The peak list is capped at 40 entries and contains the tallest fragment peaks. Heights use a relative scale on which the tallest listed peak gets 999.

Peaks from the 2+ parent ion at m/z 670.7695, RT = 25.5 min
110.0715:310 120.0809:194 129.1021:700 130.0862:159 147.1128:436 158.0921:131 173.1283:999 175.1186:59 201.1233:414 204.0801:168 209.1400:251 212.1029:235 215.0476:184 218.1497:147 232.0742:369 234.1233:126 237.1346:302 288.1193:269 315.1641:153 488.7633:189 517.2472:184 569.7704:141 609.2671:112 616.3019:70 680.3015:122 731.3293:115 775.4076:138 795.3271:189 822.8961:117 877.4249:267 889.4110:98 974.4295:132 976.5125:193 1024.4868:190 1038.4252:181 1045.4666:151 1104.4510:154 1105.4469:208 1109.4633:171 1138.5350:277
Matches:
- AC(cam)AGWDASNNM(ox)K (prob. 0.99)
Elemental formula: C53H81N17O20S2
Error: -3.0 ppm
Share of listed intensity explained: 34%
Bonds covered: 6 of 11
Ion assignments: 129.1021 [y1-H2O], 130.0862 [y1-NH3], 147.1128 [y1], 204.0801 [a2], 232.0742 [b2], 609.2671 [y5], 616.3019 [y6-CH4SO], 680.3015 [y6], 731.3293 [y7-CH4SO], 795.3271 [y7], 974.4295 [y9-CH4SO], 1038.4252 [y9], 1045.4666 [y10-CH4SO], 1109.4633 [y10]

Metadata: Proteins were subjected to digestion with trypsin.